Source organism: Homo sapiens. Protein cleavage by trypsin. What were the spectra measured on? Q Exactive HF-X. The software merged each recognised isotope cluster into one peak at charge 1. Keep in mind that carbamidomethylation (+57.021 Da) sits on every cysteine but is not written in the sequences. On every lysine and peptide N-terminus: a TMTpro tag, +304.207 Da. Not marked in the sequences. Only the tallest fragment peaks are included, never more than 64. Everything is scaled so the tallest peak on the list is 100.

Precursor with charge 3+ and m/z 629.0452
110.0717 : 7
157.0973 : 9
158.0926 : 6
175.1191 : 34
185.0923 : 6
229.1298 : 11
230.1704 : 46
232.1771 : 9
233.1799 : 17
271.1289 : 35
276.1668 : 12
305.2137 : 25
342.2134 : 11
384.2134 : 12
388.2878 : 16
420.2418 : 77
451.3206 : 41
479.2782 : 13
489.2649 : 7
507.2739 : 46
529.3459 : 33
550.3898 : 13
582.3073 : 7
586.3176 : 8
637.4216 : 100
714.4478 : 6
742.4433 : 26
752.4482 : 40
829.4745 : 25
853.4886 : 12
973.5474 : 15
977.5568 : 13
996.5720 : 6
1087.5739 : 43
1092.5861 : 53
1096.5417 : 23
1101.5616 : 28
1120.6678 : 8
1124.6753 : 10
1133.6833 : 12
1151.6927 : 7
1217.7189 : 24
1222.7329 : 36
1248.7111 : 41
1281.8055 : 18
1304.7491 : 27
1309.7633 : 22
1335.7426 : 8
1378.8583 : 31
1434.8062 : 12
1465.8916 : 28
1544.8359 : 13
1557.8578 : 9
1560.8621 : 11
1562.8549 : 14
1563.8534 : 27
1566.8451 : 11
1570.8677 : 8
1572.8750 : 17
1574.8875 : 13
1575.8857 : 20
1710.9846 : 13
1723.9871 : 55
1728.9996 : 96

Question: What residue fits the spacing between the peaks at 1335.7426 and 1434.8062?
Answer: Taking the difference yields 99.0636, in agreement with valine (V), residue mass 99.0684.

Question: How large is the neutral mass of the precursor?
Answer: Applying (m/z − 1.00728) × 3 yields 1884.114 Da.

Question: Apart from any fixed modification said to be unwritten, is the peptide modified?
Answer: Yes. To report: deamidation on N6.

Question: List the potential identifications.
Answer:
* DSPPKN(deam)SVK | 99%

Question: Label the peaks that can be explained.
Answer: 305.2137 tag ion; 420.2418 b1; 451.3206 y1; 479.2782 a2; 489.2649 b2-H2O; 507.2739 b2; 550.3898 y2; 586.3176 b3-H2O; 637.4216 y3; 714.4478 int. SPPK; 742.4433 int. PPKN(deam); 752.4482 y4; 829.4745 int. PPKN(deam)S; 1133.6833 b5; 1248.7111 b6; 1281.8055 y6; 1335.7426 b7; 1378.8583 y7; 1434.8062 b8; 1465.8916 y8

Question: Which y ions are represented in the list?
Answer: y1, y2, y3, y4, y6, y7 and y8.

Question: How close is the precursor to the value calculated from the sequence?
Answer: Compared with the calculated m/z (629.0452), the error amounts to 0.0 ppm.